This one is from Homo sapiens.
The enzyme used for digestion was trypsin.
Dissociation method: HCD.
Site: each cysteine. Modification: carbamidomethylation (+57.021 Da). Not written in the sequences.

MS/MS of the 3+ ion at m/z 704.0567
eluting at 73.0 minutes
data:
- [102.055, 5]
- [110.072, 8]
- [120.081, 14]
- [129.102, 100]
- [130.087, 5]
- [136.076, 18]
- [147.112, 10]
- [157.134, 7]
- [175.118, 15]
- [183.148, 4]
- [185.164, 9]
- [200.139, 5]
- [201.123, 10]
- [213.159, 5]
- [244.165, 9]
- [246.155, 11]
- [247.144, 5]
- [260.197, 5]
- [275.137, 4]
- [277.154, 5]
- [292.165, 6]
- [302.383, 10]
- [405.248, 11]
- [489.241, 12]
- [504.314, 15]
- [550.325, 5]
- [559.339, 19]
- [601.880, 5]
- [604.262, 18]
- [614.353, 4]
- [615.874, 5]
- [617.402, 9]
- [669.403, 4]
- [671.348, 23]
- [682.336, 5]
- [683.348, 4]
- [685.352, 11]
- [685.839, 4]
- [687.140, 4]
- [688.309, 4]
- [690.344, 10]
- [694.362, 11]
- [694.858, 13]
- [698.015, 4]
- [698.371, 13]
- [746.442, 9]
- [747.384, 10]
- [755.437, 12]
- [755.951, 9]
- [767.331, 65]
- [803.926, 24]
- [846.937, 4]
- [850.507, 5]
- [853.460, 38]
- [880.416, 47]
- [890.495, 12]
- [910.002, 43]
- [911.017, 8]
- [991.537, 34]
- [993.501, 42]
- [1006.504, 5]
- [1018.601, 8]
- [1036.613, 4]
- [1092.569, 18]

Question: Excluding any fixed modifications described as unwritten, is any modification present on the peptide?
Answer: No modifications to list.

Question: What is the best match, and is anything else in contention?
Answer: KYIVLEGSKVLIYDNEAR (near certain, 99%)

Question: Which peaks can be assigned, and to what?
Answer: 175.118 (y1), 246.155 (y2), 489.241 (y4), 604.262 (y5), 767.331 (y6), 880.416 (y7), 993.501 (y8), 1092.569 (y9), 747.384 (y13²⁺), 803.926 (y14²⁺), 853.460 (y15²⁺), 910.002 (y16²⁺), 991.537 (y17²⁺), 292.165 (b2), 405.248 (b3), 504.314 (b4), 617.402 (b5), 746.442 (b6), 890.495 (b8), 1018.601 (b9), 559.339 (b10²⁺), 615.874 (b11²⁺), 275.137 (b2-NH3), 550.325 (b10-H2O²⁺), 185.164 (int(IV-CO)), 213.159 (int(IV)), 277.154 (int(YI)), 102.055 (immonium E), 136.076 (immonium Y)